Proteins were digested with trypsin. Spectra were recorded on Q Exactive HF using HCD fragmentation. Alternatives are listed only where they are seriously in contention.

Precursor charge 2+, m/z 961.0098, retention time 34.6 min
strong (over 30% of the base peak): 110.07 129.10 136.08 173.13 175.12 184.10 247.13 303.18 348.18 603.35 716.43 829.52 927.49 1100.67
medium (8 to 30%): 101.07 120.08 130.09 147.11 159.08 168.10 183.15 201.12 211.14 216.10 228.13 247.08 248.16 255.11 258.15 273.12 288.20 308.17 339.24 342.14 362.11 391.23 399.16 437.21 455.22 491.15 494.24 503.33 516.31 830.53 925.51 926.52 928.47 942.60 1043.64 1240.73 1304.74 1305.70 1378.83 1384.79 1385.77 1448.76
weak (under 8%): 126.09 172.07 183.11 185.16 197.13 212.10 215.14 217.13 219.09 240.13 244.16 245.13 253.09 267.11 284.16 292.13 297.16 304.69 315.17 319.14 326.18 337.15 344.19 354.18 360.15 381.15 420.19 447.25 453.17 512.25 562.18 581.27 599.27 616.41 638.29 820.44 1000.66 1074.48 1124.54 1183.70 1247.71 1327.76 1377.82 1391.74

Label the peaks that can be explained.
internal-GGG (172.07), a2 (173.13), y1 (175.12), b2-H2O (183.11), b2 (201.12), internal-GGT (216.10), internal-LGG (228.13), b3-H2O (240.13), b3 (258.15), internal-GGGT (273.12), y2 (288.20), b4-H2O (297.16), b4 (315.17), b5-H2O (354.18), b6-H2O (455.22), b7-H2O (512.25), y3 (516.31), y4 (603.35), y5 (716.43), y6 (829.52), y7 (942.60), y8 (1043.64), b13-H2O (1074.48), y9 (1100.67), y10-CH4SO (1183.70), y11-CH4SO (1240.73), y10 (1247.71), y11 (1304.74), y12-CH4SO (1327.76), y13-CH4SO (1384.79), y12 (1391.74), y13 (1448.76)

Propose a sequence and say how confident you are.
SLGGGTGSGM[Oxidation]GTLLISK[Succinyl]IR (confidence 90%)

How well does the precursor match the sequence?
Theoretical m/z 961.0066; mass error +3.3 ppm.

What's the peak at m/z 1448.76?
Ion y13 is the peak at m/z 1448.76: the last 13 residues (GSGMGTLLISKIR), charge 1+.

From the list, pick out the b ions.
b2, b3 and b4.